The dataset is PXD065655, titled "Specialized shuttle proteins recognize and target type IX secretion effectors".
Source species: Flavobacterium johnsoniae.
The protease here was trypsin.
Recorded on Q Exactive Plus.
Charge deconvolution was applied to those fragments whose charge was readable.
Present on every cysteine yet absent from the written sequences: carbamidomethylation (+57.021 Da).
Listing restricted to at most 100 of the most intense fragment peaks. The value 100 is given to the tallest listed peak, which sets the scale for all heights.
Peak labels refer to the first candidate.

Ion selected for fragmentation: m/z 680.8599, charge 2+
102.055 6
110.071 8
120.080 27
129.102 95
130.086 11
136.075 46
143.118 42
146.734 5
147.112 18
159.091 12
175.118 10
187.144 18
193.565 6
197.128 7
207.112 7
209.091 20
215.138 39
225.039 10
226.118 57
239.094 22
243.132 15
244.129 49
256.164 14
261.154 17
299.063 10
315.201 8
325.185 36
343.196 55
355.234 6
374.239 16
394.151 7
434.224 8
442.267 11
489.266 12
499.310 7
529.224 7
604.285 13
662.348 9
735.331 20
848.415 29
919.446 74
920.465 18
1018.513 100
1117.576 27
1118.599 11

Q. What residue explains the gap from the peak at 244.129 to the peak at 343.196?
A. Observed difference: 99.067. Matching residue: valine (V). Residue mass: 99.068.

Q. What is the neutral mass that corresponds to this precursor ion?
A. It comes to 1359.705 Da, via (m/z − 1.00728) × 2.

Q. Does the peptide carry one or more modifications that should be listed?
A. No, none to report.

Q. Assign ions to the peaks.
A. 147.112 [y1]; 261.154 [y2]; 374.239 [y3]; 489.266 [y4]; 604.285 [y5]; 735.331 [y6]; 848.415 [y7]; 919.446 [y8]; 1018.513 [y9]; 1117.576 [y10]; 244.129 [b2]; 343.196 [b3]; 442.267 [b4]; 129.102 [y1-18]; 130.086 [y1-17]; 226.118 [b2-18]; 325.185 [b3-18]; 315.201 [a3]

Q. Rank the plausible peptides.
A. {"DKVVALMDDLNK": "99%"}

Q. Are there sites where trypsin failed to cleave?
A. 1, C-terminal to K2.

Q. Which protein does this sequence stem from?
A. Chromosome partitioning protein ParA (BKM63_22040, A0A1J7CIU8), residues 84 to 95; number of other genes with the same peptide: 1.

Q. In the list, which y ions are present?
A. y1, y2, y3, y4, y5, y6, y7, y8, y9 and y10.